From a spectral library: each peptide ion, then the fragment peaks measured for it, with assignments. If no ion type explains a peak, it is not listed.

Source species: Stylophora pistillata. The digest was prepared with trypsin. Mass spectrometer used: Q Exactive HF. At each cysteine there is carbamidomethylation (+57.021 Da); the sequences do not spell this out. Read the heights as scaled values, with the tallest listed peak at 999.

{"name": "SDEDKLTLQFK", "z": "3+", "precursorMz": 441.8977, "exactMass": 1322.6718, "peaks": [[101.07, 138, "imm(Q)"], [120.08, 389, "imm(F)"], [129.10, 999, "y1-H2O"], [130.09, 173, "y1-NH3"], [147.11, 303, "y1"], [175.07, 519, "a2"], [203.07, 428, "b2"], [242.15, 142, "internal LQ"], [244.13, 178, "internal DK"], [294.18, 556, "y2"], [404.23, 231, "y3-H2O"], [405.21, 260, "y3-NH3"], [422.24, 252, "y3"], [439.28, 166, "y7 2+"], [496.79, 204, "y8 2+"], [535.32, 439, "y4"], [552.31, 437, "y9-H2O 2+"], [561.31, 137, "y9 2+"], [618.83, 392, "y10 2+"], [636.37, 963, "y5"], [749.46, 579, "y6"]]}
P(correct): 99%

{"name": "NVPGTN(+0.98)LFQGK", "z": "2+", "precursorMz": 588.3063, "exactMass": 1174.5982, "peaks": [[101.07, 58, "imm(Q)"], [120.08, 263, "imm(F)"], [127.09, 65, "internal PG-CO"], [129.10, 178, "y1-H2O"], [130.09, 58, "y1-NH3"], [147.11, 122, "y1"], [155.08, 115, "internal PG"], [186.12, 999, "a2"], [201.12, 70, "internal N(+0.98)L-CO"], [204.13, 92, "y2"], [214.12, 186, "b2"], [229.12, 59, "internal N(+0.98)L"], [256.13, 57, "internal PGT"], [315.17, 61, "y3-NH3"], [332.19, 81, "y3"], [371.15, 154, "internal PGTN(+0.98)"], [472.74, 190, "y9-H2O 2+"], [479.26, 116, "y4"], [481.75, 541, "y9 2+"], [484.24, 58, "internal PGTN(+0.98)L"], [592.34, 101, "y5"], [631.31, 79, "internal PGTN(+0.98)LF"], [707.37, 71, "y6"], [808.41, 103, "y7"], [865.44, 274, "y8"], [944.48, 68, "y9-H2O"], [962.49, 657, "y9"]]}
P(correct): 99%